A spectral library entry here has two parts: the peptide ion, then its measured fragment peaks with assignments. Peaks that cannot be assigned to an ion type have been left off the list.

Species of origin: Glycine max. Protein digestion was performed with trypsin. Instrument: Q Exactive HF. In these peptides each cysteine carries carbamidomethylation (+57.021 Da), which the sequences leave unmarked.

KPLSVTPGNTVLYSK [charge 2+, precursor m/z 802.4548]
129.102 65 y1-H2O
130.086 10 y1-NH3
136.076 38 immonium Y
147.113 32 y1
183.149 34 int. PL-CO
209.128 7 b2-NH3
211.143 19 int. PL
216.134 7 y2-H2O
226.155 34 b2
234.145 79 y2
269.124 7 int. PGN
280.167 9 int. PLS-H2O
298.176 27 int. PLS
321.228 47 b3-H2O
339.238 31 b3
370.172 6 int. TPGN
397.207 62 y3
408.261 6 b4-H2O
426.272 18 b4
441.245 6 y8++
469.241 8 int. PGNTV
489.275 16 b10-H2O++
489.774 18 y9++
498.291 28 int. PLSVT
507.329 17 b5-H2O
510.290 41 y4
525.339 22 b5
582.325 7 int. PGNTVL
608.378 19 b6-H2O
609.365 7 y5
626.390 32 b6
738.405 9 y14++
793.456 8 p-H2O++
793.953 23 p-NH3++
978.527 100 y9
995.564 21 b10
1079.571 40 y10
1094.620 19 b11
1178.642 10 y11
1207.708 25 b12
1265.683 25 y12
1266.679 27 y12 13C
1378.771 8 y13
1475.801 19 y14
Estimated probability: 0.99